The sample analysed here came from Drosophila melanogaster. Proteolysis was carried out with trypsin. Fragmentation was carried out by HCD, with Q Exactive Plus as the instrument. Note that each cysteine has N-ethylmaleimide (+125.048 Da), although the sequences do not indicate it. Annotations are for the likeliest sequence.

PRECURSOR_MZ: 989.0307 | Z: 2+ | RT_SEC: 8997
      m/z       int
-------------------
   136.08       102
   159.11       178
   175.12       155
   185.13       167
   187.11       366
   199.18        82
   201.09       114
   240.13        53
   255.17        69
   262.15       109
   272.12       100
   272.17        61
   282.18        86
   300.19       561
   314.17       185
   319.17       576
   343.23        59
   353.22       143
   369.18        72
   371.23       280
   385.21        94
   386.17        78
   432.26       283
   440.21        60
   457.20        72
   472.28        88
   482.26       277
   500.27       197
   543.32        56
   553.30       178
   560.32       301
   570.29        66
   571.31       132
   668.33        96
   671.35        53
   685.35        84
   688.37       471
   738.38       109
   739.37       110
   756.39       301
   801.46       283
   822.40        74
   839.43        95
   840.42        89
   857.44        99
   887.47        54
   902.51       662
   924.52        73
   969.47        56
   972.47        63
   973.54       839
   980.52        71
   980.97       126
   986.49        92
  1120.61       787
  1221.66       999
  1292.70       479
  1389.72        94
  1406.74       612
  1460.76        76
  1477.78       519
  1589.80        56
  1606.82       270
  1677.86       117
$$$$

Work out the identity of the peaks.
159.11 = a2, 175.12 = y1, 185.13 = int. LA, 187.11 = b2, 201.09 = int. AE, 262.15 = y2, 272.12 = int. AEA, 282.18 = b3-18, 300.19 = b3, 314.17 = int. LAE, 319.17 = y3, 343.23 = a4, 353.22 = b4-18, 371.23 = b4, 385.21 = int. LAEA, 386.17 = int. AEAN, 432.26 = y4, 472.28 = a5, 482.26 = b5-18, 500.27 = b5, 553.30 = b6-18, 560.32 = y5, 571.31 = b6, 668.33 = b7-17, 671.35 = y6-17, 685.35 = b7, 688.37 = y6, 738.38 = b8-18, 739.37 = b8-17, 756.39 = b8, 801.46 = y7, 839.43 = y16(2+), 840.42 = b9-17, 857.44 = b9, 902.51 = y8, 973.54 = y9, 986.49 = b10-18, 1120.61 = y10, 1221.66 = y11, 1292.70 = y12, 1389.72 = y13-17, 1406.74 = y13, 1460.76 = y14-17, 1477.78 = y14, 1589.80 = y15-17, 1606.82 = y15, 1677.86 = y16

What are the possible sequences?
SVLAEANATFATLQQLGSR
Certainty: confident
Other candidates: nothing close

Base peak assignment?
It is y11 at m/z 1221.66: the last 11 residues (TFATLQQLGSR), charge 1+.

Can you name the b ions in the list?
b2, b3, b4, b5, b6, b7, b8 and b9.